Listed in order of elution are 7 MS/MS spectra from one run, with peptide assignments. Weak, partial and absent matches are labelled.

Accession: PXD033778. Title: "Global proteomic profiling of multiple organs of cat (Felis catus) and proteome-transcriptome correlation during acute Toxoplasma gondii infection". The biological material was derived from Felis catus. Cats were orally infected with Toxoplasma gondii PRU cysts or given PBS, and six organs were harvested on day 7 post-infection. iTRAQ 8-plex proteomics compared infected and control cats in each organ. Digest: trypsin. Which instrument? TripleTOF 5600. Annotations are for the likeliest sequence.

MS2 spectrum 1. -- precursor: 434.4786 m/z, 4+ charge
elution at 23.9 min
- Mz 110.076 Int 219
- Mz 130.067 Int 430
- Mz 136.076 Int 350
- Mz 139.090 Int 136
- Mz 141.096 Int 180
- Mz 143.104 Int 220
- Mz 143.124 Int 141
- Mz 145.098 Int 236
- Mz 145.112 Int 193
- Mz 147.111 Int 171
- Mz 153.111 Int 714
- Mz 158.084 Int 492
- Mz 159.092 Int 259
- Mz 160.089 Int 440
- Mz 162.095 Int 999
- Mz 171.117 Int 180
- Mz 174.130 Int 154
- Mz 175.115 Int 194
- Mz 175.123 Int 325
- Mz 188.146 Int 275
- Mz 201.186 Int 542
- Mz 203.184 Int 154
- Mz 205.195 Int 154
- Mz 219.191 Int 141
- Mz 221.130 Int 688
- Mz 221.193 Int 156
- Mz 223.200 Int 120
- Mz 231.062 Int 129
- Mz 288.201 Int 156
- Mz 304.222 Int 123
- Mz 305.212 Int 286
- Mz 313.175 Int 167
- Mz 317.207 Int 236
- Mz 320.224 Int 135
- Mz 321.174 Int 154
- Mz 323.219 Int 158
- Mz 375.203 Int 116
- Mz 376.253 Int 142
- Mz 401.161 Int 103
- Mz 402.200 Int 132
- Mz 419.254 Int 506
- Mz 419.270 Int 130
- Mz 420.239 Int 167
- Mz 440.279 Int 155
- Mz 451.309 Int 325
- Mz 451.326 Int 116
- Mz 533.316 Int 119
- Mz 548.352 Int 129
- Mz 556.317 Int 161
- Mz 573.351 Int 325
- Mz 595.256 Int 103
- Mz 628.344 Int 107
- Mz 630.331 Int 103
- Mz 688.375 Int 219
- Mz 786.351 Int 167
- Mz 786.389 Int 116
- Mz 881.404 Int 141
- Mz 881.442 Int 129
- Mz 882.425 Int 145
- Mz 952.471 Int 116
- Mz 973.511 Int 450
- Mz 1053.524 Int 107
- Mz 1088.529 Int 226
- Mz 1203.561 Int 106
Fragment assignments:
mz,ion
288.201,y2
573.351,y4
688.375,y5
402.200,y6 2+
973.511,y8
1088.529,y9
1203.561,y10
419.254,b1
556.317,y4-NH3
786.389,y6-NH3
630.331,b3-NH3
305.212,cleaved tag
Sequences that fit:
  (+304.21)-NLDDGIDDERLR (99%)

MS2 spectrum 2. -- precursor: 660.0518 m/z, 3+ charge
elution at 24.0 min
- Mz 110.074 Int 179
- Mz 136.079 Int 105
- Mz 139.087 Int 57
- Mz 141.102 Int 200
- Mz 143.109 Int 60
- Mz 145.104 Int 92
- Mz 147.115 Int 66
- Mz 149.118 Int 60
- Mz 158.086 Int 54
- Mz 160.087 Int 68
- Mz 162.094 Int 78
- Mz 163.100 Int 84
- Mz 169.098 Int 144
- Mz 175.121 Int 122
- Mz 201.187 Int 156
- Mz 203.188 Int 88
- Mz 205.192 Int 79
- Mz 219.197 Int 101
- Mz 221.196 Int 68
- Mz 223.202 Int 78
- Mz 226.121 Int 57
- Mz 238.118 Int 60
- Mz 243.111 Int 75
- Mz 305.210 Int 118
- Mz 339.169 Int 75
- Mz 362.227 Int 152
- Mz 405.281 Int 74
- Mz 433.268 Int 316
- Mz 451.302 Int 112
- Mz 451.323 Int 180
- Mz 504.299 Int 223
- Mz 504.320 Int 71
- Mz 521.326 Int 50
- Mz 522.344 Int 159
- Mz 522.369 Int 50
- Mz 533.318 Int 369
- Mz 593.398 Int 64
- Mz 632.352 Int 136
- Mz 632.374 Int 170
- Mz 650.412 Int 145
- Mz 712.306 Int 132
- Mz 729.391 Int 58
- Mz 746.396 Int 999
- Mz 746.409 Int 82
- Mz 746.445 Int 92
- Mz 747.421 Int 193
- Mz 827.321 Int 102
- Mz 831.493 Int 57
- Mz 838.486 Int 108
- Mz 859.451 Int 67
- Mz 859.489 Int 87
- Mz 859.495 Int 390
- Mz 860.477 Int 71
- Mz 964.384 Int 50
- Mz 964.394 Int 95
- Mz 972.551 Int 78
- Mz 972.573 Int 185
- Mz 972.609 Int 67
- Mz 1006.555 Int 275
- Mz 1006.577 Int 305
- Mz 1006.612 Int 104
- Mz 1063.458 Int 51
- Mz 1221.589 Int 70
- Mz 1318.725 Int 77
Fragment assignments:
mz,ion
451.323,y1
593.398,y3
650.412,y4
838.486,y6
1006.577,y8
362.227,b1
433.268,b2
504.299,b3
632.374,b4
746.409,b5
859.495,b6
972.573,b7
729.391,b5-NH3
405.281,a2
831.493,a6
305.210,cleaved tag
Sequences that fit:
  (+304.21)-GAAQNIIPASTGAAK(+304.21) (99%)

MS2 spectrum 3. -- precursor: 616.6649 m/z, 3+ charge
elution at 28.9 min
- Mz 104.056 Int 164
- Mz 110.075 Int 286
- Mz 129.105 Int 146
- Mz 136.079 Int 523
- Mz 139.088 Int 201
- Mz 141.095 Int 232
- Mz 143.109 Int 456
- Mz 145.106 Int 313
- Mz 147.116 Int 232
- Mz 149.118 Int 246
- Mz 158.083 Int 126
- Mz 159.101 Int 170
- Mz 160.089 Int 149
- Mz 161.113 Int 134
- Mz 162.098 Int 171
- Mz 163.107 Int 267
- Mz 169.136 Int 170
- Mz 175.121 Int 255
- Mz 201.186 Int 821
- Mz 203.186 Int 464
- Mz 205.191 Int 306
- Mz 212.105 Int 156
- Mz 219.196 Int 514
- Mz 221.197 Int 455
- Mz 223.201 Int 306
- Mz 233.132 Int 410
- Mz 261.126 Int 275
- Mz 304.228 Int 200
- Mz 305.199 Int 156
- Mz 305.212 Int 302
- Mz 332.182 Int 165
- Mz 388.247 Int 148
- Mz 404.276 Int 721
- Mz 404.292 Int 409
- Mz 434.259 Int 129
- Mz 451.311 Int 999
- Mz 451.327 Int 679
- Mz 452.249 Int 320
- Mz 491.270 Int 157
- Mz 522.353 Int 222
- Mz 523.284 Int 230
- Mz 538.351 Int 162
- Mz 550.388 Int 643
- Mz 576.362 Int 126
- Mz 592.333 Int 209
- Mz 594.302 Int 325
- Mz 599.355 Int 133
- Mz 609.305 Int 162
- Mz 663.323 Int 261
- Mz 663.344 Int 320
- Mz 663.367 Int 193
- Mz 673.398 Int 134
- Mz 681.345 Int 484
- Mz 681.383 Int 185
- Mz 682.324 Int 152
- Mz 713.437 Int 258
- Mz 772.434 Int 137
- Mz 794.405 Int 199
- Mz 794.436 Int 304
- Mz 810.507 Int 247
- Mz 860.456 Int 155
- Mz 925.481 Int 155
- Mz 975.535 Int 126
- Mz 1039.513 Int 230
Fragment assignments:
mz,ion
175.121,y1
388.247,y3
592.333,y13 2+
663.367,y15 2+
452.249,b1
523.284,b2
975.535,b8
104.056,Imm-M
Sequences that fit:
  (+304.21)-M(+15.99)AAAPAAAGSGAGRGRR (45%)

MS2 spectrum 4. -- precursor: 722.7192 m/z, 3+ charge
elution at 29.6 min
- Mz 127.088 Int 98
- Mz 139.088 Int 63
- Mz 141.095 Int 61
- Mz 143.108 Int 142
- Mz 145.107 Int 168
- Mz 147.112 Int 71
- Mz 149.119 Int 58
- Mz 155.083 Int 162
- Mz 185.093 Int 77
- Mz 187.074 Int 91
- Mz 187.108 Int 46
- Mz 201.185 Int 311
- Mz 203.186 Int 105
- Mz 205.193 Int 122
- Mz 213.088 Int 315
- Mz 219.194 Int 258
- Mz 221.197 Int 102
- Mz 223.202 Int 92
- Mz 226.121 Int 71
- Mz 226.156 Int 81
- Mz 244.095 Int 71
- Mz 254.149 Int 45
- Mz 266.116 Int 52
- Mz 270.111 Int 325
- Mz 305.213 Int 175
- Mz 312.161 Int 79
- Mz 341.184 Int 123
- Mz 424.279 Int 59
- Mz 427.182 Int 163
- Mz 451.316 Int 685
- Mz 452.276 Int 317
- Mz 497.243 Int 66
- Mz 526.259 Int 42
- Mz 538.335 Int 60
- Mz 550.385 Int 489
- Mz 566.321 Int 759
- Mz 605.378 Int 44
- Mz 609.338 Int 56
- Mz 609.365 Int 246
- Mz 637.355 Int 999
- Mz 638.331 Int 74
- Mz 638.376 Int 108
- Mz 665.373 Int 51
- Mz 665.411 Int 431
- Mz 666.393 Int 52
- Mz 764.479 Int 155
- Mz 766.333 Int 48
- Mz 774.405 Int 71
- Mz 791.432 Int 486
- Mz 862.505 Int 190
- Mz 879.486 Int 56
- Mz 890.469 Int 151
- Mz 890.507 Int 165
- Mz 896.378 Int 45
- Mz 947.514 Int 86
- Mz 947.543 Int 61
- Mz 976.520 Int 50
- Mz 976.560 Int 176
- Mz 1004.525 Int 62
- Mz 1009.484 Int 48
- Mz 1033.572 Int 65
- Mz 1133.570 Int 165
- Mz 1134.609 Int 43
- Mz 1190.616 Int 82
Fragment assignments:
mz,ion
451.316,y1
550.385,y2
665.411,y3
764.479,y4
976.560,y6
1033.572,y7
452.276,b1
566.321,b2
637.355,b3
791.432,b5
890.507,b6
947.514,b7
1133.570,b9
1190.616,b10
774.405,b5-NH3
424.279,a1
538.335,a2
609.365,a3
862.505,a6
185.093,internal PD-CO
213.088,internal PD
254.149,internal PGV
427.182,internal PDVD
305.213,cleaved tag
Sequences that fit:
  (+304.21)-FNAPGVGGEGPDVDVK(+304.21) (99%)

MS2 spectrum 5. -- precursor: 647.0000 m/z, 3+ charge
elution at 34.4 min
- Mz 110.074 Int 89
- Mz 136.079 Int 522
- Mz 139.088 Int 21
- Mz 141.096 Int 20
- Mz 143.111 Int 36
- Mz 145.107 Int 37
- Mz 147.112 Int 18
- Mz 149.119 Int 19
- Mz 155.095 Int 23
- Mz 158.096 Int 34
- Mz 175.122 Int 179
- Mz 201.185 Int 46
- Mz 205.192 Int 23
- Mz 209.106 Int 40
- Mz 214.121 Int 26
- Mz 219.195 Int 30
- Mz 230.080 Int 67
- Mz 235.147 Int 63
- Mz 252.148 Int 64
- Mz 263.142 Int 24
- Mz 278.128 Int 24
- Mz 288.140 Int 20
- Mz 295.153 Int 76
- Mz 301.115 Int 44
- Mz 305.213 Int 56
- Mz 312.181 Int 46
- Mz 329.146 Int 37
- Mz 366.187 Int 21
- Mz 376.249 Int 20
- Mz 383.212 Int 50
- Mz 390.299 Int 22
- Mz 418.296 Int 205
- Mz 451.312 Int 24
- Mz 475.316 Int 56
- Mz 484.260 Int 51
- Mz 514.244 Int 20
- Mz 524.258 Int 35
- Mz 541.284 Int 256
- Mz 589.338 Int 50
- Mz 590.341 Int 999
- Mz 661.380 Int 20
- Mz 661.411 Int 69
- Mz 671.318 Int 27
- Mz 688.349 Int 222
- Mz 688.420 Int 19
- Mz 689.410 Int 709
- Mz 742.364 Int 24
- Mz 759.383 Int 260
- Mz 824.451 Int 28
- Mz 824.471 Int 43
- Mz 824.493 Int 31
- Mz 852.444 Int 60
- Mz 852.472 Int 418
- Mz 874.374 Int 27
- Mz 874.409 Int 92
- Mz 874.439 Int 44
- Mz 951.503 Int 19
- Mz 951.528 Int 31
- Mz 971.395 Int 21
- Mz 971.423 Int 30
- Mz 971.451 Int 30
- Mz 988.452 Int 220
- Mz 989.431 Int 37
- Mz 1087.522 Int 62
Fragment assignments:
mz,ion
383.212,y3
484.260,y4
541.284,y5
688.349,y6
759.383,y7
874.409,y8
988.452,y9
1087.522,y10
418.296,b1
475.316,b2
590.341,b3
689.410,b4
852.472,b5
295.153,y2-NH3
366.187,y3-NH3
524.258,y5-NH3
671.318,y6-NH3
742.364,y7-NH3
971.423,y9-NH3
390.299,a1
661.411,a4
301.115,internal NDA
329.146,internal VND
305.213,cleaved tag
Sequences that fit:
  (+304.21)-LGDVYVNDAFGTAHR (99%)

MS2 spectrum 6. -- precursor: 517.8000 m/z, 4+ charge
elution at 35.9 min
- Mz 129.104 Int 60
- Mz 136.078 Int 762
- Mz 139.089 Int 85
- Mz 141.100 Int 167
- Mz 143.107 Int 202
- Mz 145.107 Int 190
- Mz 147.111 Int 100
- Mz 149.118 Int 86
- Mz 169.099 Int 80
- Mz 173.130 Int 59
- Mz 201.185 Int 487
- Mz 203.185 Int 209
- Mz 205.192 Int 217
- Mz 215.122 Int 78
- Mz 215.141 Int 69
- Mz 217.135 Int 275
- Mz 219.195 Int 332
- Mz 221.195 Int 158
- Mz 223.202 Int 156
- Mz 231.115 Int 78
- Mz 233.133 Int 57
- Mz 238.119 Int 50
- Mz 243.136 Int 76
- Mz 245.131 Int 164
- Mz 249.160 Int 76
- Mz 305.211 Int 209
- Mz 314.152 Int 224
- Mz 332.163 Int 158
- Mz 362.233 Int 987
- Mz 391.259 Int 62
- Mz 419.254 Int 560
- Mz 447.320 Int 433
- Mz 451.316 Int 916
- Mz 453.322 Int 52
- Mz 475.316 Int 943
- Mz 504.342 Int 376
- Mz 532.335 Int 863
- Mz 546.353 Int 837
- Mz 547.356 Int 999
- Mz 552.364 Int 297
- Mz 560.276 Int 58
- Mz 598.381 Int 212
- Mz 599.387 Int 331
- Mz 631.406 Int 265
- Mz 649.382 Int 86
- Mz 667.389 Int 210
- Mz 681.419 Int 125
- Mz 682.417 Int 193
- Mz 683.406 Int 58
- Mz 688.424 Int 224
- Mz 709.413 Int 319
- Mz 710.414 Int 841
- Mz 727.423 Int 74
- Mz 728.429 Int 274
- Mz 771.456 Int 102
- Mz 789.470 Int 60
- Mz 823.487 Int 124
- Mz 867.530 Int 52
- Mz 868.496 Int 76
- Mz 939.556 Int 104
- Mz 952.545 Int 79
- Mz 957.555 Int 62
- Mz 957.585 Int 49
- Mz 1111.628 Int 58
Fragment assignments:
mz,ion
451.316,y1
552.364,y2
667.389,y3
1111.628,y7
362.233,b1
419.254,b2
532.335,b3
631.406,b4
688.424,b5
789.470,b6
957.555,b8
649.382,y3-H2O
771.456,b6-H2O
939.556,b8-H2O
391.259,a2
504.342,a3
305.211,cleaved tag
Sequences that fit:
  (+304.21)-GGLVGTPAPFSIDTK(+304.21) (99%)

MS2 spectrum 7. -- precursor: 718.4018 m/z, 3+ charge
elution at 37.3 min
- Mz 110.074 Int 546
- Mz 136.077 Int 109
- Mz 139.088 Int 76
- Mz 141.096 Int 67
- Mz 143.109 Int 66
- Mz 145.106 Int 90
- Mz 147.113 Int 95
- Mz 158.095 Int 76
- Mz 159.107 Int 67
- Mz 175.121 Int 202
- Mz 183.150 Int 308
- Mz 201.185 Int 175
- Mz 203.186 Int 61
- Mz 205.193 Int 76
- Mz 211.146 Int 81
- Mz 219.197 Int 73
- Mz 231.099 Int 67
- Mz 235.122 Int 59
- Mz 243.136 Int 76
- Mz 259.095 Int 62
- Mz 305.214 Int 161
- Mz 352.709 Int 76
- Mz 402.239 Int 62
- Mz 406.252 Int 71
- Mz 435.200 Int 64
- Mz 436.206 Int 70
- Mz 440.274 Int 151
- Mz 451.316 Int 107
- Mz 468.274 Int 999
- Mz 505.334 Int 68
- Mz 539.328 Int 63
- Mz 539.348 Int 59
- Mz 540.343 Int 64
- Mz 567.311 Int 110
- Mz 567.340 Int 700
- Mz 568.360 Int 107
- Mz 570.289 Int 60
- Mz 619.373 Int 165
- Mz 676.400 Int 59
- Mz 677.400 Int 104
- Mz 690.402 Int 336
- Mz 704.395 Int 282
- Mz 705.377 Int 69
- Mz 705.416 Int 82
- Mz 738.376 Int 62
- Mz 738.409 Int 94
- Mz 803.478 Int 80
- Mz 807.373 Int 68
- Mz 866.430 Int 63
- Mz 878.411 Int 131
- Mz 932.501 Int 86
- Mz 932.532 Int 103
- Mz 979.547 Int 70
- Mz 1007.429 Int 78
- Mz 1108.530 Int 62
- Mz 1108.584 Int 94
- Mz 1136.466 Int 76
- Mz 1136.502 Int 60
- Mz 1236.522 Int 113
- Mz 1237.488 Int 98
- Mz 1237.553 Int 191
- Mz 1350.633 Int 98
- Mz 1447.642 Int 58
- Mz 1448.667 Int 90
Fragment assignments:
mz,ion
175.121,y1
402.239,y3
738.409,y6
979.547,y8
1108.584,y9
406.252,b1
505.334,b2
619.373,b3
690.402,b4
803.478,b5
932.532,b6
158.095,y1-NH3
110.074,Imm-H
305.214,cleaved tag
Sequences that fit:
  (+304.21)-TVNALEIELQAQHNLR (99%)